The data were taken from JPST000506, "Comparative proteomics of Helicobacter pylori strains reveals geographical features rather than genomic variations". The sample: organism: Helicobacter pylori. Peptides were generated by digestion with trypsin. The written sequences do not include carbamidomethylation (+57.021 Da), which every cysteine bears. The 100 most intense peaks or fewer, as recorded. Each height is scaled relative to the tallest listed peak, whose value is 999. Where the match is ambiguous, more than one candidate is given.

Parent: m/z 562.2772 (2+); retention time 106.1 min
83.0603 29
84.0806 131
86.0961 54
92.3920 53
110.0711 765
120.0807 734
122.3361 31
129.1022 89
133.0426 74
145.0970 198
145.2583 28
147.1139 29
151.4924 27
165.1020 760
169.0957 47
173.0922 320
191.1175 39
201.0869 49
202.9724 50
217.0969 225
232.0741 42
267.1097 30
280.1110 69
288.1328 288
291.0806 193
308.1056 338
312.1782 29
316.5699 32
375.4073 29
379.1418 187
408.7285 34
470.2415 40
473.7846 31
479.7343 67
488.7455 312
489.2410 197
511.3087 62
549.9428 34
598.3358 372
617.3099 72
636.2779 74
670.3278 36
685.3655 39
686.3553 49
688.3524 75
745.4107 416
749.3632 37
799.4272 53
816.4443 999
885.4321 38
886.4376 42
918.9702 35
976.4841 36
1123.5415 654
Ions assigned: 147.11 -> y1 +K, 511.31 -> y4 +AHR, 598.34 -> y5 +S, 745.41 -> y6 +F, 816.44 -> y7 +A, 408.73 -> y7++, 976.48 -> y8 +C, 488.75 -> y8++, 308.11 -> b2 +FC, 379.14 -> b3 +A, 129.10 -> y1-H2O, 799.43 -> y7-NH3, 479.73 -> y8-H2O++, 280.11 -> a2, 1123.54 -> p, 232.07 -> int(CA), 84.08 -> imm K-NH3, 110.07 -> imm H, 120.08 -> imm F, 133.04 -> imm C(cam)
Assignment: FCAFSAHRK
Match confidence: 99%
Modified residues: only the fixed ones
Error: +0.5 ppm
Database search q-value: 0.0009
Measured neutral mass: 1122.540 Da
Stretches of unproven order: A6-R8